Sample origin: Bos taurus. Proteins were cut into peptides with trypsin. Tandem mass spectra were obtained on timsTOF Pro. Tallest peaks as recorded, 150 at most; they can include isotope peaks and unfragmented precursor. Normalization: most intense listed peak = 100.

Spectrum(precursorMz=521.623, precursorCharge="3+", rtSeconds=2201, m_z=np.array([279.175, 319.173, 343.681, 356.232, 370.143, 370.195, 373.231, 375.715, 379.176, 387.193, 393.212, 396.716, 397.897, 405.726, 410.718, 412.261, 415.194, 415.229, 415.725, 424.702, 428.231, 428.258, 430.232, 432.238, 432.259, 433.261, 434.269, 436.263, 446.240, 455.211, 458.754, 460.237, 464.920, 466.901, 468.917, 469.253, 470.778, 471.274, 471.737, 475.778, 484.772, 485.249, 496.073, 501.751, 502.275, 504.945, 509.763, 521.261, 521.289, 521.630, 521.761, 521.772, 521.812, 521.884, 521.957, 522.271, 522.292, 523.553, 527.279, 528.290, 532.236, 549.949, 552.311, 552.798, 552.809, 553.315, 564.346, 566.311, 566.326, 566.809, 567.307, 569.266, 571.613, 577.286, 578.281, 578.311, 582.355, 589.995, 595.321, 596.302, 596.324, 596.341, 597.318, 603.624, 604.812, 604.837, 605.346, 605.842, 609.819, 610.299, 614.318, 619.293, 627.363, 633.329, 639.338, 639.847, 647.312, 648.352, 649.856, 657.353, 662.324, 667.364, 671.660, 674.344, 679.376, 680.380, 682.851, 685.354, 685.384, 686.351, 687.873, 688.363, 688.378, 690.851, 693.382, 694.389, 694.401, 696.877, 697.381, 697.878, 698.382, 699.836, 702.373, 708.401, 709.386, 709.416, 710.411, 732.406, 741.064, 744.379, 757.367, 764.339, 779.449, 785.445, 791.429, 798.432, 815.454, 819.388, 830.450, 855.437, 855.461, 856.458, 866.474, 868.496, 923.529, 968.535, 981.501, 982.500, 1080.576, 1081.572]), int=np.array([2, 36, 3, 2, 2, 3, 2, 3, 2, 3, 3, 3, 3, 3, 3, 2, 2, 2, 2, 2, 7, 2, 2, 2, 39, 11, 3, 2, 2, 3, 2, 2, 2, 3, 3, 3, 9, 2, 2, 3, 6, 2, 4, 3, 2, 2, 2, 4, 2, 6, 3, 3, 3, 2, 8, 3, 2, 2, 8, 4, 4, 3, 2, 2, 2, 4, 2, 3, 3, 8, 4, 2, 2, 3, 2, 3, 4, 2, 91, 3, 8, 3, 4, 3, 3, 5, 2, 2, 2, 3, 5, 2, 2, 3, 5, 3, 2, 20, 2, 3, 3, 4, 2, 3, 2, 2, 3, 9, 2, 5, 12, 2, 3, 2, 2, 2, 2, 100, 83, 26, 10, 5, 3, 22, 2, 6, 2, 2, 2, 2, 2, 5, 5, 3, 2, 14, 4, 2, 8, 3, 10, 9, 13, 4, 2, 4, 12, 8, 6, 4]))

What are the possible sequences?
[+57.0215]-IPSKVDSALYLGSR
Posterior probability: 85%
Could also be: something else (confidence 15%)

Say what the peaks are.
mz,ion
319.173,y3
415.229,y4-NH3
428.231,b8^2
430.232,internal-SKVD
432.259,y4
433.261,y4 13C
434.269,y4 13C2
464.920,y13^3
475.778,b9-H2O^2
484.772,b9^2
527.279,internal-PSKVD
564.346,b5-H2O
566.311,b10^2
582.355,b5
595.321,y5
596.324,y5 13C
604.837,y11^2
614.318,internal-PSKVDS
639.338,y12-H2O^2
648.352,y12^2
679.376,b6-H2O
687.873,y13-H2O^2
688.363,y13-NH3^2
688.378,y13-H2O^2 13C
696.877,y13^2
697.381,y13^2 13C
697.878,y13^2 13C2
698.382,y13^2 13C3
708.401,y6
779.449,y7
855.461,b8
856.458,b8 13C
866.474,y8
968.535,b9
981.501,y9
982.500,y9 13C
1080.576,y10
1081.572,y10 13C